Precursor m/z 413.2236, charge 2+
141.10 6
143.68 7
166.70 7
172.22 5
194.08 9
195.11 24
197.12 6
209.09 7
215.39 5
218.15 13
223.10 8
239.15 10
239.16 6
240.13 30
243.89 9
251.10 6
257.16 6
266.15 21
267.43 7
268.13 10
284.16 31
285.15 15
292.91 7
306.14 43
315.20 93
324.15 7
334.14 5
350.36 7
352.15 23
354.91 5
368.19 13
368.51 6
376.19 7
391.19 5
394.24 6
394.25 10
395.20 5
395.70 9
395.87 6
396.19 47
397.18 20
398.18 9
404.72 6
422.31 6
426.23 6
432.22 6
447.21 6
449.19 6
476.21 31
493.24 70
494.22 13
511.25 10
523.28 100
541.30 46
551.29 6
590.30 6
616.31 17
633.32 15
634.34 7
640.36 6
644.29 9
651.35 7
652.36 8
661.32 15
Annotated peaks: 218.15 [y(2)], 257.16 [a(2)], 266.15 [internal-PPA], 268.13 [b(2)-NH3], 285.15 [b(2)], 306.14 [internal-EPP-H2O], 315.20 [y(3)], 324.15 [internal-EPP], 396.19 [b(3)-H2O], 404.72 [precursor-NH3++], 493.24 [b(4)-H2O], 494.22 [b(4)-NH3], 511.25 [b(4)], 523.28 [y(5)-H2O], 541.30 [y(5)], 590.30 [b(5)-H2O], 640.36 [y(6)], 661.32 [b(6)-H2O]
Top candidate: [+57.0215]-QVEPPAK
P(correct): 55%
Precursor neutral mass: 824.433 Da

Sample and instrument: Sample from Homo sapiens. Sample details: strain: FreeStyle 293-F; material: cells; treatment: vehicle (DMSO); time: 10 min. Cleaved with trypsin.